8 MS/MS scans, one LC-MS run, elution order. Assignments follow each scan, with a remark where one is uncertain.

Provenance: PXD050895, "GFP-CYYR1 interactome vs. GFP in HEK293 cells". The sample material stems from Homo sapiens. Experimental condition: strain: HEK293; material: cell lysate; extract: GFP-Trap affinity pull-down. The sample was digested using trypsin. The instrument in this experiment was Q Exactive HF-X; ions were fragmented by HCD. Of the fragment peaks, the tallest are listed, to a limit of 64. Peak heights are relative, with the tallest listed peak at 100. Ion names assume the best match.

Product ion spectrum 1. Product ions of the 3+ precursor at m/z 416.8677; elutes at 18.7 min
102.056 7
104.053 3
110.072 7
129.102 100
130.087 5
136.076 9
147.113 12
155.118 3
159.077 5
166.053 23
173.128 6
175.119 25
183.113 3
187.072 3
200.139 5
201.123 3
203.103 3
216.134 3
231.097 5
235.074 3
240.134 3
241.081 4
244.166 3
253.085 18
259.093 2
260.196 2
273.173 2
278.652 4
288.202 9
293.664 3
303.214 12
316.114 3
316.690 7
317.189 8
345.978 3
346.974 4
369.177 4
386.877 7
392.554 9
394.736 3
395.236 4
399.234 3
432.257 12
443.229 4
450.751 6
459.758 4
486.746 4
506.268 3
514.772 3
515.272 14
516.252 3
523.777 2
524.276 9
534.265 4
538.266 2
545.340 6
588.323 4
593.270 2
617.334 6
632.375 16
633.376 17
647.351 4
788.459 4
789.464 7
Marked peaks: no assignments
Best hit: unknown

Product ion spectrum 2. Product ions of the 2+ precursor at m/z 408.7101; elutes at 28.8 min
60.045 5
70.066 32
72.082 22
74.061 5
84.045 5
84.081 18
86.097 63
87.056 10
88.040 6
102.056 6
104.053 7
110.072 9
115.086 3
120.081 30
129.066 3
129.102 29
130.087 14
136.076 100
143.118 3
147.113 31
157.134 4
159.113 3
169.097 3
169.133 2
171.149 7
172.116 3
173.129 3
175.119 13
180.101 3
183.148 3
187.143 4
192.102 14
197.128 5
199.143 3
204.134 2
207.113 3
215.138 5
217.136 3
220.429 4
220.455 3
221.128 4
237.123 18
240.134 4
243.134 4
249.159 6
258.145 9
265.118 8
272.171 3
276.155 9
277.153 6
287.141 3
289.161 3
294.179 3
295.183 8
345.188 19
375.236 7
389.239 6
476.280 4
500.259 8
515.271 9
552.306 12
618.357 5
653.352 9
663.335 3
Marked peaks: no assignments
Best hit: unknown

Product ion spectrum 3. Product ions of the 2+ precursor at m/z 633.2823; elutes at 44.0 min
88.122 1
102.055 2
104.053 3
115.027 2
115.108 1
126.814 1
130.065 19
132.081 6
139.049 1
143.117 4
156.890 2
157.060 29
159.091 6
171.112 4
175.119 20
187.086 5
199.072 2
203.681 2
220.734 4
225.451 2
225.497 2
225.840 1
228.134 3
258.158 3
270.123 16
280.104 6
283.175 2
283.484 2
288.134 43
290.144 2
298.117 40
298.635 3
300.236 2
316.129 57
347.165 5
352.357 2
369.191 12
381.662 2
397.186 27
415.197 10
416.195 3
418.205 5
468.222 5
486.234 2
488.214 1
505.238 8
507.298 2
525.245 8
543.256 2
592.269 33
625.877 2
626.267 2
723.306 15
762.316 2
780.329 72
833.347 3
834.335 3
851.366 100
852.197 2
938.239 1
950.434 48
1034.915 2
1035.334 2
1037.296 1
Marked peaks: no assignments
Best hit: no reliable match

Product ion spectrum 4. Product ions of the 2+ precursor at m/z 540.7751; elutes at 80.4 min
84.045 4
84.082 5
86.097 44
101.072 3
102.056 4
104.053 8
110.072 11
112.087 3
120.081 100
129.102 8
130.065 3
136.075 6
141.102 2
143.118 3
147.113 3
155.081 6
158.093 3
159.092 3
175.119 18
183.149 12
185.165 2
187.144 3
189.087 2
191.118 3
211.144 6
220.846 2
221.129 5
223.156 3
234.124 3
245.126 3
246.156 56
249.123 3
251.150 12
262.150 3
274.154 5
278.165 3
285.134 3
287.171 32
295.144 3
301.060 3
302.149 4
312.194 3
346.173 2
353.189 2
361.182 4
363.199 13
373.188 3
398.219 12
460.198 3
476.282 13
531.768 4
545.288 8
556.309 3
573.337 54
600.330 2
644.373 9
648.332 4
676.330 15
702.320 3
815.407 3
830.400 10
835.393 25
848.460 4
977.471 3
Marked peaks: no assignments
Best hit: no confident match

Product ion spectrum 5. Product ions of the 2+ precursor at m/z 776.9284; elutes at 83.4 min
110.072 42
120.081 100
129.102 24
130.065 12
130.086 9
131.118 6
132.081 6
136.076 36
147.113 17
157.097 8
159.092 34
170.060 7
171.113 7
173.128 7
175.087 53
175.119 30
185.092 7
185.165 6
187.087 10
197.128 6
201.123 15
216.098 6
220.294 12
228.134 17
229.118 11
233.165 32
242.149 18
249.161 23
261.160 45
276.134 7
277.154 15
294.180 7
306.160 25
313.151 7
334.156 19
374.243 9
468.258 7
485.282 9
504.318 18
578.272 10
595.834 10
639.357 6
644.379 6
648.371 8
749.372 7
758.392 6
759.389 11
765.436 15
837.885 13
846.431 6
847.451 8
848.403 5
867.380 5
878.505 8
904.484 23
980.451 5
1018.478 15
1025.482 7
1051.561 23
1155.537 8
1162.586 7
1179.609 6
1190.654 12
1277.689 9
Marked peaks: no assignments
Best hit: no confident match

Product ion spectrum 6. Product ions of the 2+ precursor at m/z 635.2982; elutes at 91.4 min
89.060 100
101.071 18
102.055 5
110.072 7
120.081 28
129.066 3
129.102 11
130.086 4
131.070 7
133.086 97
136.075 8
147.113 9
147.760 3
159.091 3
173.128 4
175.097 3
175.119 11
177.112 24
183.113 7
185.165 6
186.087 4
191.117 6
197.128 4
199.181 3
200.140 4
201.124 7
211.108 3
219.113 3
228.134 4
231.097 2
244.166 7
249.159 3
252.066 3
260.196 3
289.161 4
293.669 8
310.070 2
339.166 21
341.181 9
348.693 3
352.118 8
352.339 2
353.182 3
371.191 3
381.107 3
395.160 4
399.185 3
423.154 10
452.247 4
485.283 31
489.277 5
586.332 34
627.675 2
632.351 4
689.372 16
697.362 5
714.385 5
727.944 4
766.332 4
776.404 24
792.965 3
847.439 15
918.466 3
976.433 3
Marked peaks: no assignments
Best hit: unassigned

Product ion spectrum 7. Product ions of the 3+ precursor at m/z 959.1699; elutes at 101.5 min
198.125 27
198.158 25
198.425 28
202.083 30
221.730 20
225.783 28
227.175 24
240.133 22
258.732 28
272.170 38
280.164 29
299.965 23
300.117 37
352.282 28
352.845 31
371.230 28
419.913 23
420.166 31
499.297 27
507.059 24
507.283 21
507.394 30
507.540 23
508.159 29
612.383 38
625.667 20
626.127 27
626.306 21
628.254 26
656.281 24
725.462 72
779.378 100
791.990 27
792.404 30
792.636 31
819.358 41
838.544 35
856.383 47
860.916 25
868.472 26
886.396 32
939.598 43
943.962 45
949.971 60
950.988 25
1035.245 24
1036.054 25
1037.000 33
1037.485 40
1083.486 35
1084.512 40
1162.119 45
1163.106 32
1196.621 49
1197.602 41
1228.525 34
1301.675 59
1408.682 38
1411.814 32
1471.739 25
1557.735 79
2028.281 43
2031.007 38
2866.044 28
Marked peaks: no assignments
Best hit: none found

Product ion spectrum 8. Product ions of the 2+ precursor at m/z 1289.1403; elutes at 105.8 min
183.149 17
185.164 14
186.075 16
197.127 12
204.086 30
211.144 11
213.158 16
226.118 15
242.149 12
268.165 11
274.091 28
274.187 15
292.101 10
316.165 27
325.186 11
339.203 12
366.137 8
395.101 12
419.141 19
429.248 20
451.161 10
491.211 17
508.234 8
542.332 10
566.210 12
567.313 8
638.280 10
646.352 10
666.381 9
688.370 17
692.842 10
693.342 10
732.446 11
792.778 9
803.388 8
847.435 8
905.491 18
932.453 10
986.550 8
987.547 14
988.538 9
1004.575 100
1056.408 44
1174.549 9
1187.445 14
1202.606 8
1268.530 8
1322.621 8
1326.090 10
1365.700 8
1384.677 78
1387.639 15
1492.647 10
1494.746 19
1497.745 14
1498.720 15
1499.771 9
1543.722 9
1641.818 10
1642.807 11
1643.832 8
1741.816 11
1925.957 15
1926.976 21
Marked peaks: no assignments
Best hit: no reliable match